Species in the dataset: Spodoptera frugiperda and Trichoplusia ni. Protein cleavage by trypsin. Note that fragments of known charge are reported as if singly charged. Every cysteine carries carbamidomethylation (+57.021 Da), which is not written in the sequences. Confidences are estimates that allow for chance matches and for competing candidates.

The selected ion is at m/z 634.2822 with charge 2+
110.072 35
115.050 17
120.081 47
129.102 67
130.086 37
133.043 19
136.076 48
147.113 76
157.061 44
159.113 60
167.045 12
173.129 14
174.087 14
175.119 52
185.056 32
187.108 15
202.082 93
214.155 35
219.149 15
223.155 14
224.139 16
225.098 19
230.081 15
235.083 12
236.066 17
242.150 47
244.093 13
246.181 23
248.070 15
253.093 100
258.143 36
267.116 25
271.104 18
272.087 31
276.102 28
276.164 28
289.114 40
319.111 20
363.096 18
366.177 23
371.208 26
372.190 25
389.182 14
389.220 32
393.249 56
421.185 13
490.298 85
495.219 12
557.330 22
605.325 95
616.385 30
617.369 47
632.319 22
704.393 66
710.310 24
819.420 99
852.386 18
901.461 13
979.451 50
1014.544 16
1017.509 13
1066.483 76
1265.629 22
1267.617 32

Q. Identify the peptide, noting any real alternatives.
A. SNSCDVDTLTR
Reliability: 0.99
Not ruled out: none

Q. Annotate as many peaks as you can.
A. C(cam) immonium = 133.043, a2 = 174.087, y1 = 175.119, b2-NH3 = 185.056, b2 = 202.082, b3-H2O = 271.104, b3-NH3 = 272.087, y2 = 276.164, b3 = 289.114, int(SCD) = 363.096, y4 = 490.298, y5 = 605.325, y6 = 704.393, y7 = 819.420, y8 = 979.451, y9 = 1066.483

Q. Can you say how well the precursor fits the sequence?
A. The mass error is -0.9 ppm, as the calculated m/z is 634.2828.

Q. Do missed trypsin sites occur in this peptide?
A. No.

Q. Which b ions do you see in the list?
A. b2 and b3.

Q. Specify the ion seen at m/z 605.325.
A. That peak, m/z 605.325, is y5: the last 5 residues (DTLTR), charge 1+.